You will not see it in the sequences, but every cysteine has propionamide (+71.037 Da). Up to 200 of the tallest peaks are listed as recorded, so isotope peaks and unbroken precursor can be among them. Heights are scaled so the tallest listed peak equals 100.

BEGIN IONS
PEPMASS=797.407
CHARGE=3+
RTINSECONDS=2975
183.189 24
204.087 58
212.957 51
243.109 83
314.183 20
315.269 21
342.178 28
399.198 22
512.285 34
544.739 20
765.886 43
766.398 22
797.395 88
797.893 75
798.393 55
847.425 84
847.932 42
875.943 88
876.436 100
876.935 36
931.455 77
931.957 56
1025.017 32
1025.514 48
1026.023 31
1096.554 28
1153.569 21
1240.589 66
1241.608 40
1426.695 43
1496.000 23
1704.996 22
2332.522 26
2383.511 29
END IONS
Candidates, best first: {"GGQVGLQGPGLSVSGPQGHLESGSGK": 0.90}
Mods: none
Formula: C100H164N32O36
Intensity explained: 52%
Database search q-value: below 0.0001
From protein: AHNAK nucleoprotein (AHNAK, A0A3Q1NE82)
Position in protein: 5380-5405
Species: Bos taurus
Observed mass: 2389.199 Da
Order not fixed by the main ion series: G1-Q3, P9-L11, S12-V13, P16-K26
Peak labels: b_3 at 243.109 | a_4 at 314.183 | b_4 at 342.178 | b_5 at 399.198 | b_6 at 512.285 | y_18++ at 847.425 | y_18++ iso1 at 847.932 | y_19++ at 875.943 | y_20-NH3++ at 931.455 | y_20-NH3++ iso1 at 931.957 | y_22++ at 1025.017 | y_22++ iso1 at 1025.514 | y_22++ iso2 at 1026.023 | y_11 at 1096.554 | y_12 at 1153.569 | y_13 at 1240.589 | y_15 at 1426.695

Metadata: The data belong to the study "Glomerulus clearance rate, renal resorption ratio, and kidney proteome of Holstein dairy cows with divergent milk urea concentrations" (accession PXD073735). The sample comes from Bos taurus. The sample: strain: German Holstein; material: kidney cortex and medulla; medium: total mixed ration, 15% crude protein. The digesting enzyme was trypsin. The mass spectrometer was Q Exactive HF.